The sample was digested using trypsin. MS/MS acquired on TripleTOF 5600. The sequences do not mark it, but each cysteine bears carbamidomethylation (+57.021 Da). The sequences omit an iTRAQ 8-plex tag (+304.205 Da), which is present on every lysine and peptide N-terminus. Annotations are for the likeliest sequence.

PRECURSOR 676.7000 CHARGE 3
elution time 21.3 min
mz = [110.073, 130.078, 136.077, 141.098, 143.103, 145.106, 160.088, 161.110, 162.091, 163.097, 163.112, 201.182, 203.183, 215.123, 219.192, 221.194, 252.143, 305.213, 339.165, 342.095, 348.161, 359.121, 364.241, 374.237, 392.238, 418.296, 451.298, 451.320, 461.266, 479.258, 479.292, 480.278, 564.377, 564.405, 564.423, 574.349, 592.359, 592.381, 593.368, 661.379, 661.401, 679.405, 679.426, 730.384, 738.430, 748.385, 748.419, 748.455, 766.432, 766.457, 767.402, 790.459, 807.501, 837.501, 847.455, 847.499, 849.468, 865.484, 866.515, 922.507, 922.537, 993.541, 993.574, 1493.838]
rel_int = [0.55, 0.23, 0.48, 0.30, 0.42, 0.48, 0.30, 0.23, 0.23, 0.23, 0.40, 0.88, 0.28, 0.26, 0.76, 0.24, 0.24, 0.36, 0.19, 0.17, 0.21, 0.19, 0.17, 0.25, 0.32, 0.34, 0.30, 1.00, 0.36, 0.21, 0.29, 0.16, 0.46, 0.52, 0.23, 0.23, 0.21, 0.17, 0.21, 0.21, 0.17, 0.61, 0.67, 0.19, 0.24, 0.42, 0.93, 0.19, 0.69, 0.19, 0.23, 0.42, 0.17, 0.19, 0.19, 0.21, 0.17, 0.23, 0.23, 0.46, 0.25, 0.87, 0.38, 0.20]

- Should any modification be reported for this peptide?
  No reportable modification.

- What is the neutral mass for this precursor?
  Neutral mass: 2027.078 Da; formula: (m/z − 1.00728) × 3.

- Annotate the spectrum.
  - y(1) +K, 451.320
- y(2) +L, 564.405
- y(3) +D, 679.426
- y(4) +Q, 807.501
- y(5) +D, 922.507
- b(1) +S, 392.238
- b(2) +S, 479.292
- b(3) +L, 592.359
- b(4) +S, 679.405
- b(5) +S, 766.432
- b(6) +V, 865.484
- b(7) +Q, 993.541
- y(3)-H2O, 661.401
- y(4)-NH3, 790.459
- b(2)-H2O, 461.266
- b(3)-H2O, 574.349
- b(4)-H2O, 661.379
- b(5)-H2O, 748.419
- b(6)-H2O, 847.499
- a(1), 364.241
- a(2), 451.298
- a(3), 564.377
- a(5), 738.430
- a(6), 837.501
- int. DQD, 359.121
- intact tag, 305.213

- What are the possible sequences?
  SSLSSVQIDQDLK (near certain)